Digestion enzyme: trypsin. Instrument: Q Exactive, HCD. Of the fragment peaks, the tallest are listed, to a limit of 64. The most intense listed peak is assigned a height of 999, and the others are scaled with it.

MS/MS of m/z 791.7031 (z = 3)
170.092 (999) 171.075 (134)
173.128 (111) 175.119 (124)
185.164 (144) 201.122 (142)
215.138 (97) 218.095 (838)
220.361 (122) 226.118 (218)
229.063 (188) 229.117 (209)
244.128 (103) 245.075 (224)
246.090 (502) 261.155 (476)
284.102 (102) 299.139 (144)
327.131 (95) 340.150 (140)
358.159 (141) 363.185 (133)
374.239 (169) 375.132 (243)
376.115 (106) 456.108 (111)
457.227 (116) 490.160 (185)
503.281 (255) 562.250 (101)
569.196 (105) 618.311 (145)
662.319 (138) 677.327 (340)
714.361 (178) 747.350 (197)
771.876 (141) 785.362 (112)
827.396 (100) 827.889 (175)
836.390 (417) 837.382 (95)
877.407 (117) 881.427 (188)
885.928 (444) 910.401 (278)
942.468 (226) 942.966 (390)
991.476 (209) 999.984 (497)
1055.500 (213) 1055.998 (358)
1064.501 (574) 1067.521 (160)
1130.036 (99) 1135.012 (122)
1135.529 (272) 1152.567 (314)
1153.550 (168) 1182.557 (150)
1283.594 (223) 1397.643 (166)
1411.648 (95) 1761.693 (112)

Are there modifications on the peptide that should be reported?
Reportable modification: yes; deamidation on Q3.

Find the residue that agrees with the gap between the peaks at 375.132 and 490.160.
Subtraction gives 115.028, which matches the residue mass of aspartate (D) (115.027).

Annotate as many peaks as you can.
y2 at 261.16; y3 at 374.24; y4 at 503.28; y5 at 618.31; y6 at 747.35; y11^2 at 714.36; y12^2 at 771.88; y13^2 at 836.39; y14^2 at 885.93; y15^2 at 942.47; y16^2 at 999.98; y17^2 at 1064.50; y18^2 at 1130.04; b2 at 246.09; b3 at 375.13; b4 at 490.16; y2-NH3 at 244.13; y9-NH3 at 1135.53; y13-H2O^2 at 827.40; y13-NH3^2 at 827.89; y16-NH3^2 at 991.48; y17-H2O^2 at 1055.50; y17-NH3^2 at 1056.00; b2-NH3 at 229.06; a2 at 218.10; DL-CO internal at 201.12; DL internal at 229.12; Q[Deamidated]D internal at 245.08; Q[Deamidated]DL internal at 358.16; MQ[Deamidated]D internal at 376.12; Q[Deamidated]DLV internal at 457.23; y15^2 iso1 at 942.97

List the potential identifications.
#1 NMQ[Deamidated]DLVEDFKNKYEDEINK [0.99]

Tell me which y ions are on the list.
y2, y3, y4, y5, y6, y11, y12, y13, y14, y15, y16, y17 and y18.

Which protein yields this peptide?
Keratin, type II cytoskeletal 5 (KRT5, P13647), residues 246 to 264.

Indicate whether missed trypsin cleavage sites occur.
Missed after K10 and K12; count 2.